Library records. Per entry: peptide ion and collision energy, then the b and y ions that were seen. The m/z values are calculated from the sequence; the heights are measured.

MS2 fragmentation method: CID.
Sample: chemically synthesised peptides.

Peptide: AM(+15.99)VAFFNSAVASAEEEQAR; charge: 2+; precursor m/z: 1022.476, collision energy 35
- 318.15 3 b3
- 374.21 3 y3
- 389.19 3 b4
- 503.26 6 y4
- 536.25 7 b5
- 545.26 1 y10++
- 624.30 1 y12++
- 632.30 12 y5
- 681.32 1 y13++
- 683.32 7 b6
- 754.85 1 y14++
- 761.34 15 y6
- 797.37 6 b7
- 828.39 3 y15++
- 832.38 23 y7
- 863.91 1 y16++
- 884.40 6 b8
- 913.44 8 y17++
- 919.41 56 y8
- 955.43 11 b9
- 986.96 4 y18++
- 990.45 100 y9
- 1054.50 19 b10
- 1089.52 33 y10
- 1125.54 20 b11
- 1160.55 19 y11
- 1212.57 7 b12
- 1247.59 23 y12
- 1283.61 5 b13
- 1361.63 28 y13
- 1412.65 4 b14
- 1508.70 25 y14
- 1541.69 5 b15
- 1655.77 15 y15
- 1670.74 3 b16
- 1726.80 7 y16
- 1798.80 3 b17
- 1825.87 1 y17
- 1869.83 2 b18

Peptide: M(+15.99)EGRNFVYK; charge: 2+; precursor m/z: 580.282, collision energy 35
- 277.09 2 b2
- 310.18 38 y2
- 376.16 6 b6++
- 409.24 4 y3
- 425.70 5 b7++
- 442.24 41 y7++
- 490.21 4 b4
- 507.23 8 b8++
- 556.31 4 y4
- 604.25 3 b5
- 670.36 5 y5
- 751.32 11 b6
- 826.46 1 y6
- 850.39 100 b7
- 883.48 10 y7
- 1012.52 3 y8
- 1013.45 49 b8

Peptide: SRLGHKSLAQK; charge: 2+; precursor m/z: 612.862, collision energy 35
- 244.14 9 b2
- 273.67 1 y5++
- 275.17 6 y2
- 276.16 2 b5++
- 340.20 2 b6++
- 346.21 13 y3
- 357.22 9 b3
- 383.72 3 b7++
- 406.24 1 y7++
- 414.25 7 b4
- 440.26 5 b8++
- 459.29 8 y4
- 475.78 19 b9++
- 491.30 9 y9++
- 539.81 100 b10++
- 546.32 32 y5
- 551.30 22 b5
- 569.35 6 y10++
- 674.42 8 y6
- 679.40 40 b6
- 766.43 4 b7
- 811.48 2 y7
- 868.50 5 y8
- 879.52 18 b8
- 950.55 36 b9
- 981.58 10 y9
- 1078.61 29 b10

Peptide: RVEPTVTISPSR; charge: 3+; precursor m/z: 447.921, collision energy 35
- 175.12 17 y1
- 180.11 4 y3++
- 223.62 10 y4++
- 256.18 1 b2
- 262.15 7 y2
- 280.16 18 y5++
- 292.16 4 b5++
- 330.69 54 y6++
- 341.70 10 b6++
- 359.20 65 y3
- 380.22 22 y7++
- 385.22 3 b3
- 392.22 58 b7++
- 430.75 27 y8++
- 446.24 6 y4
- 448.76 1 b8++
- 479.27 1 y9++
- 482.27 1 b4
- 492.28 100 b9++
- 543.79 1 y10++
- 559.32 47 y5
- 583.32 18 b5
- 584.32 9 b11++
- 593.33 1 y11++
- 660.37 39 y6
- 682.39 51 b6
- 759.44 3 y7
- 783.44 30 b7
- 896.52 3 b8
- 983.55 1 b9

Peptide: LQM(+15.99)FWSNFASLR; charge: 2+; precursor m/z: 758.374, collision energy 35
- 242.15 23 b2
- 288.20 10 y2
- 354.20 1 y6++
- 375.24 43 y3
- 389.19 18 b3
- 446.27 29 y4
- 536.25 19 b4
- 564.29 3 y9++
- 593.34 26 y5
- 637.80 53 y10++
- 701.83 11 y11++
- 707.38 39 y6
- 722.33 47 b5
- 794.42 100 y7
- 809.37 13 b6
- 923.41 7 b7
- 980.49 72 y8
- 1070.48 8 b8
- 1127.56 64 y9
- 1141.51 22 b9
- 1228.55 6 b10
- 1274.60 79 y10
- 1341.63 11 b11

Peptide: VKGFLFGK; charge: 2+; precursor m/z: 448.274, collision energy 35
- 147.11 1 y1
- 204.13 3 y2
- 228.17 17 b2
- 273.18 1 b5++
- 285.19 1 b3
- 306.18 1 y5++
- 346.71 1 b6++
- 351.20 5 y3
- 375.22 1 b7++
- 398.74 50 y7++
- 432.26 1 b4
- 464.29 5 y4
- 545.34 3 b5
- 611.36 5 y5
- 668.38 100 y6
- 692.41 4 b6
- 749.43 3 b7
- 796.47 7 y7

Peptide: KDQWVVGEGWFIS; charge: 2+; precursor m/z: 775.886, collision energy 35
- 219.13 1 y2
- 244.13 3 b2
- 366.20 7 y3
- 372.19 4 b3
- 378.71 1 b6++
- 407.22 1 b7++
- 471.74 1 b8++
- 500.25 1 b9++
- 552.28 4 y4
- 558.27 16 b4
- 593.29 6 b10++
- 609.30 11 y5
- 657.34 81 b5
- 666.82 31 b11++
- 723.36 88 b12++
- 738.35 10 y6
- 756.40 100 b6
- 795.37 59 y7
- 813.43 7 b7
- 894.44 62 y8
- 942.47 43 b8
- 993.50 14 y9
- 999.49 9 b9
- 1179.58 5 y10
- 1185.57 32 b10
- 1307.64 2 y11
- 1332.64 34 b11
- 1422.67 1 y12
- 1445.72 1 b12

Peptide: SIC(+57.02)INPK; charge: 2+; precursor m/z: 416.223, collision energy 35
- 147.11 1 y1
- 201.12 23 b2
- 244.17 3 y2
- 316.17 16 y5++
- 358.21 5 y3
- 361.15 10 b3
- 372.71 2 y6++
- 471.29 13 y4
- 474.24 2 b4
- 588.28 2 b5
- 631.32 100 y5
- 685.33 1 b6
- 744.41 1 y6

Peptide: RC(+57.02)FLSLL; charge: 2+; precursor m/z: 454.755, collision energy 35
- 132.10 8 y1
- 245.19 17 y2
- 289.15 1 b4++
- 317.14 1 b2
- 332.22 11 y3
- 389.21 39 b6++
- 464.21 2 b3
- 577.29 20 b4
- 592.37 1 y5
- 664.32 30 b5
- 752.40 1 y6
- 777.41 100 b6